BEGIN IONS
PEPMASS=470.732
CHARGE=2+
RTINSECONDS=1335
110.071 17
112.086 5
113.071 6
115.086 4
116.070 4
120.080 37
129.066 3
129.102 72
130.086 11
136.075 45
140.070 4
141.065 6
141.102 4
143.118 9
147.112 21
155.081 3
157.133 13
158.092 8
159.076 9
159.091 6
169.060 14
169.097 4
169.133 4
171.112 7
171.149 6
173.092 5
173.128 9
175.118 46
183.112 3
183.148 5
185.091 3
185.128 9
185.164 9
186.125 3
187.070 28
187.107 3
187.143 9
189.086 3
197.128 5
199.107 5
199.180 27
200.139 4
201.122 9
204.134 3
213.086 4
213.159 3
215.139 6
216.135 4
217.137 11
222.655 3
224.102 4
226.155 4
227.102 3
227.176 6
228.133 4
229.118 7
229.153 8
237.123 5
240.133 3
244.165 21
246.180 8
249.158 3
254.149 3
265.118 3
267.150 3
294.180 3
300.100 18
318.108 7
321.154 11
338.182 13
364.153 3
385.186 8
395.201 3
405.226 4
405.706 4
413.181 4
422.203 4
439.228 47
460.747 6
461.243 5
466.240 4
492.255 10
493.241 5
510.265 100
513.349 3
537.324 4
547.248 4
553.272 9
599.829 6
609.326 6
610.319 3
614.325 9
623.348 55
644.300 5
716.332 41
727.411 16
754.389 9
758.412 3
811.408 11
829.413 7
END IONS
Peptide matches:
* EGMLATYR (very high, 99%)
Molecular formula: C40H65N11O13S | Monoisotopic mass: 939.4484 Da | Share of listed intensity explained: 45% | Order not shown by the fragments: none
Fragment ions: y1 175.118, y2 338.182, y3 439.228, y4 510.265, y5 623.348, y6 754.389, y7 811.408, b2 187.070, b3 318.108, y1-NH3 158.092, y2-NH3 321.154, y3-NH3 422.203, y4-H2O 492.255, y4-NH3 493.241, b2-H2O 169.060, b3-H2O 300.100, b4-H2O 413.181, a2 159.076, int. AT-H2O 155.081, int. LA-CO 157.133, int. AT 173.092, int. LA 185.128, int. TY-CO 237.123, int. TY 265.118, immonium R-NH3 112.086, immonium Y 136.075

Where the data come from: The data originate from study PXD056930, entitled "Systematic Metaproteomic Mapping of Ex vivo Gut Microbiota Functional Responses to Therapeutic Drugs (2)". Protease: trypsin. Which instrument and fragmentation? Orbitrap Exploris 480 and HCD.